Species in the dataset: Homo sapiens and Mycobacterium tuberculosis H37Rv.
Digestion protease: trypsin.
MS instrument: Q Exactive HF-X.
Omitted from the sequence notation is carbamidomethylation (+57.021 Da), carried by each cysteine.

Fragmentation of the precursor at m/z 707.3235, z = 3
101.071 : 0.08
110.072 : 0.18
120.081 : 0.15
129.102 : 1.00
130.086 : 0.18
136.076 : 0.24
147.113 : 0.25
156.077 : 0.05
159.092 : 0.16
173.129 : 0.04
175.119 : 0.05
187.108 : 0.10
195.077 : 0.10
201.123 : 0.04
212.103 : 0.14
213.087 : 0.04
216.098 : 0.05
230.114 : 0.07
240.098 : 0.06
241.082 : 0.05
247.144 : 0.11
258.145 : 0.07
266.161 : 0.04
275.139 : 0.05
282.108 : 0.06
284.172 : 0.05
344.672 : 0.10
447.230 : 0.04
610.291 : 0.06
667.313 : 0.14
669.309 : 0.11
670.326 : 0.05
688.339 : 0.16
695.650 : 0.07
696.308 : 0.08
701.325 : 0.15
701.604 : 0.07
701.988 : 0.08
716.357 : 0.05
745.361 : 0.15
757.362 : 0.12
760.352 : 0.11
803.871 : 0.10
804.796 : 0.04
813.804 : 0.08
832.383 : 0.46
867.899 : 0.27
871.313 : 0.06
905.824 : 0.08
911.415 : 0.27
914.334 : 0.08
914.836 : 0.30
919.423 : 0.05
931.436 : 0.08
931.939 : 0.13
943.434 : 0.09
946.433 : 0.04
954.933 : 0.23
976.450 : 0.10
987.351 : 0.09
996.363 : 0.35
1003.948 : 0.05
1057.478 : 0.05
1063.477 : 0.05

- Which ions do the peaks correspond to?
  - y1 +R, 175.12
- y4 +TGN, 447.23
- y7 +PGS, 688.34
- y7++, 344.67
- y8 +G, 745.36
- y9 +S, 832.38
- y10 +S, 919.42
- y11 +G, 976.45
- y12 +S, 1063.48
- b7, 670.33
- b8 +S, 757.36
- b9 +W, 943.43
- b10 +N, 1057.48
- p-H2O+++, 701.33
- GPG internal, 212.10
- SAG internal, 216.10
- imm. W, 159.09

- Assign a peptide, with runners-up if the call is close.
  {"RNPSSAGSWNSGSSGPGSTGNR": "99%"}

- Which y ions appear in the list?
  y1, y4, y7, y8, y9, y10, y11 and y12.

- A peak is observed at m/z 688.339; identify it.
  Peak at m/z 688.339, assigned y7: the last 7 residues (PGSTGNR), charge 1+.